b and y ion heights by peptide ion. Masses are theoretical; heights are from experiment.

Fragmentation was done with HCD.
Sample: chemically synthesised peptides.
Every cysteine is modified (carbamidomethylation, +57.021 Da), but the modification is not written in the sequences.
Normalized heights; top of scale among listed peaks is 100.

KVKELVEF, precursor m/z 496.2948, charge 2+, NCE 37
166.086	100	y1
228.171	9	b2
295.129	4	y2
299.700	3	b5²⁺
349.234	2	b6²⁺
356.266	8	b3
413.755	1	b7²⁺
485.308	5	b4
598.392	20	b5
697.461	22	b6
764.419	4	y6
826.503	8	b7
863.487	1	y7

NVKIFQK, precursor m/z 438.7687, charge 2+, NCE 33
147.113	42	y1
214.119	22	b2
275.171	15	y2
301.687	6	b5²⁺
332.213	11	y5²⁺
381.747	20	y6²⁺
422.240	49	y3
455.298	15	b4
535.324	53	y4
602.366	10	b5
663.419	100	y5
762.487	11	y6

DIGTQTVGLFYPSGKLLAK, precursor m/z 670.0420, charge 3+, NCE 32
147.113	7	y1
218.150	11	y2
229.118	34	b2
286.140	13	b3
331.234	6	y3
387.187	6	b4
407.263	33	y8²⁺
444.318	7	y4
488.795	9	y9²⁺
515.246	1	b5
562.329	4	y10²⁺
572.413	2	y5
616.294	2	b6
618.871	3	y11²⁺
629.434	6	y6
647.382	12	y12²⁺
696.916	6	y13²⁺
716.466	13	y7
747.440	9	y14²⁺
772.384	2	b8
811.469	4	y15²⁺
813.519	100	y8
861.993	1	y16²⁺
885.468	2	b9
890.504	10	y17²⁺
976.583	33	y9
1123.651	26	y10
1236.735	6	y11
1293.757	30	y12
1392.825	6	y13
1493.873	3	y14

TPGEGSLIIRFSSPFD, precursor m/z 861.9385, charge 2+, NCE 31
199.108	27	b2
256.129	24	b3
281.113	22	y2
378.166	100	y3
385.172	34	b4
442.193	6	b5
465.198	24	y4
529.225	7	b6
642.309	12	b7
673.359	7	b13²⁺
721.886	8	b14²⁺
755.393	12	b8
795.420	8	b15²⁺
811.415	49	y15²⁺
855.400	32	y7
968.484	47	y8
1024.579	8	b10
1081.568	36	y9
1171.647	8	b11
1194.652	23	y10
1258.679	12	b12
1281.684	18	y11
1338.705	45	y12
1345.711	28	b13
1467.748	11	y13
1524.769	31	y14

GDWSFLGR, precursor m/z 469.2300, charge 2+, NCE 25
173.056	9	b2
175.119	3	y1
232.140	19	y2
345.224	24	y3
359.135	7	b3
383.206	23	y6²⁺
446.167	6	b4
492.293	61	y4
579.325	100	y5
765.404	23	y6

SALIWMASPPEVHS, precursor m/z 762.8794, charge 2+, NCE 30
159.076	8	b2
243.109	18	y2
272.160	75	b3
342.177	6	y3
385.245	22	b4
568.273	11	y5
570.761	1	y10²⁺
571.324	12	b5
665.325	100	y6
702.364	6	b6
719.363	2	y13²⁺
752.357	33	y7
773.401	5	b7
823.394	29	y8
860.433	3	b8
954.435	32	y9
1140.514	38	y10
1253.598	3	y11

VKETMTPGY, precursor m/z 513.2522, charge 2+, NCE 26
182.081	16	y1
228.171	5	b2
239.103	5	y2
336.155	100	y3
357.213	3	b3
394.205	3	b7²⁺
422.715	2	b8²⁺
437.203	26	y4
458.261	5	b4
589.301	14	b5
690.349	43	b6
787.402	1	b7
798.334	3	y7
844.423	16	b8
926.429	6	y8